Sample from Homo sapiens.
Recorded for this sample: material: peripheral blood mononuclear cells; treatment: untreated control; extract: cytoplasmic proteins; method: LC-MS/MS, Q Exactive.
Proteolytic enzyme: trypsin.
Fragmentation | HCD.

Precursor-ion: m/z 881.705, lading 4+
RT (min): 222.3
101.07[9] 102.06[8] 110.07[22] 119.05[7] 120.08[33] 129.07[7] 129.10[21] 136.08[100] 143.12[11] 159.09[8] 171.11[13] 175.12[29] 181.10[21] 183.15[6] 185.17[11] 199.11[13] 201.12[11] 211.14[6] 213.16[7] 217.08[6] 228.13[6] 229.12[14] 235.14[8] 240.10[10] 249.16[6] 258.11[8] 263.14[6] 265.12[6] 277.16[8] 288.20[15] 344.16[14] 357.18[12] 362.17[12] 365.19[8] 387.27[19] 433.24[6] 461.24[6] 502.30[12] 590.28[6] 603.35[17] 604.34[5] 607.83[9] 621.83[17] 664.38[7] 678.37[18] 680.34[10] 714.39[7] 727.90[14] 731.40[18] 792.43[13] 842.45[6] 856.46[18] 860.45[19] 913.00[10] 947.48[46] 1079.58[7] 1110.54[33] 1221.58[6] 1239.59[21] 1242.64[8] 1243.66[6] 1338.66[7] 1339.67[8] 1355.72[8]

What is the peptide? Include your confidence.
- LNHSLDKGTLYIVEQIPTYVEYSEQTDVLR (confidence 99%)

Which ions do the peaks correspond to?
imm. Q (101.07); imm. E (102.06); imm. H (110.07); imm. Y (136.08); int PT-CO (171.11); y1 (175.12); int PT-H2O (181.10); int IP-CO (183.15); int IV-CO (185.17); int PT (199.11); int SL (201.12); int IP (211.14); int IV (213.16); int SE (217.08); b2 (228.13); int LD (229.12); int YV-CO (235.14); int EQ-H2O (240.10); int LY-CO (249.16); int EQ (258.11); int YV (263.14); int TY (265.12); int LY (277.16); y2 (288.20); int PTY-H2O (344.16); int VEQ (357.18); int PTY (362.17); b3 (365.19); y3 (387.27); int PTYV (461.24); y4 (502.30); y5 (603.35); b11++ (621.83); b12++ (678.37); b6 (680.34); b13++ (727.90); y6 (731.40); b14++ (792.43); y7-H2O (842.45); b15++ (856.46); y7 (860.45); b16++ (913.00); y8 (947.48); b10 (1079.58); y9 (1110.54); y10-H2O (1221.58); y10 (1239.59); b11 (1242.64); y11 (1338.66); y11 M+1 (1339.67); b12 (1355.72)

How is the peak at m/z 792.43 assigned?
Peak m/z 792.43 -> b14++: the first 14 residues (LNHSLDKGTLYIVE), charge 2+.

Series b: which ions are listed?
b2, b3, b6, b10, b11, b12, b13, b14, b15 and b16.